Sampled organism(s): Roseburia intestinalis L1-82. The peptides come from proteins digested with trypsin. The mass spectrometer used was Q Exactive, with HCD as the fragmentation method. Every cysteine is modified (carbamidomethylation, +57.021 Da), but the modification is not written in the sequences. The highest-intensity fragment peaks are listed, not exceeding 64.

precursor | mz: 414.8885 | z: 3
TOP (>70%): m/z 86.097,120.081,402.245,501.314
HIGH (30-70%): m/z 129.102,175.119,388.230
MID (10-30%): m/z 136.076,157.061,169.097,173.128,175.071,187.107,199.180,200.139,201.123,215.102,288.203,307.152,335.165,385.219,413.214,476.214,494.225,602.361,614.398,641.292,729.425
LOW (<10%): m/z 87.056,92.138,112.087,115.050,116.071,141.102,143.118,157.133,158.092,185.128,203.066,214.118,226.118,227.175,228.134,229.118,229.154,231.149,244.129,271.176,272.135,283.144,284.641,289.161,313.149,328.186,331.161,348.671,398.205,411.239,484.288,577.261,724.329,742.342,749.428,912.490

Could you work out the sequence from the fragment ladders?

The 3+ precursor ion, m/z 414.8885, has neutral mass 1241.644 Da.

Take water plus a proton (19.018) as the start and read the y series from the C-terminus:
y1 175.119: +156.101 = R
y2 288.203: +113.084 = L/I
y3 402.245: +114.042 = N
y4 501.314: +99.069 = V
y5 602.361: +101.047 = T
y6 749.428: +147.067 = F
y7 912.490: +163.062 = Y
From the last y ion to the intact peptide (MH+): 330.16 = a gap of unknown composition

b series | from N-terminus | start H+ (1.007):
b2 203.066: +202.059 = a gap (could be A + M, or D + S, in either order)
b3 331.161: +128.095 = K
b4 494.225: +163.064 = Y
b5 641.292: +147.067 = F
b6 742.342: +101.050 = T

These singly charged ions give only part of the sequence: [gap 202.059]KYFTVNLR. Any L could be I.

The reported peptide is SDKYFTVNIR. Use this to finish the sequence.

- SD: calculated 202.059, observed 202.059
The peptide's calculated mass is 1241.640 Da.

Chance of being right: 0.99
Ion assignments:
- L/I immonium, 86.10
- N immonium, 87.06
- R-NH3 immonium, 112.09
- F immonium, 120.08
- Y immonium, 136.08
- y(1)-NH3, 158.09
- TV-CO internal, 173.13
- a(2), 175.07
- y(1), 175.12
- NI-CO internal, 200.14
- TV internal, 201.12
- b(2), 203.07
- VN internal, 214.12
- NI internal, 228.13
- DK internal, 244.13
- y(2)-NH3, 271.18
- y(2), 288.20
- b(3)-H2O, 313.15
- b(3), 331.16
- y(3)-NH3, 385.22
- y(3), 402.25
- b(4)-H2O, 476.21
- y(4)-NH3, 484.29
- b(4), 494.23
- y(4), 501.31
- y(5), 602.36
- b(5), 641.29
- b(6)-H2O, 724.33
- b(6), 742.34
- y(6), 749.43
- y(7), 912.49
Probable second peptide in the scan: VDLIVNR (2+, m/z 414.75): b(2) 215.10, y(2) 289.16, b(3) 328.19, y(3) 388.23, y(5) 614.40, y(6) 729.43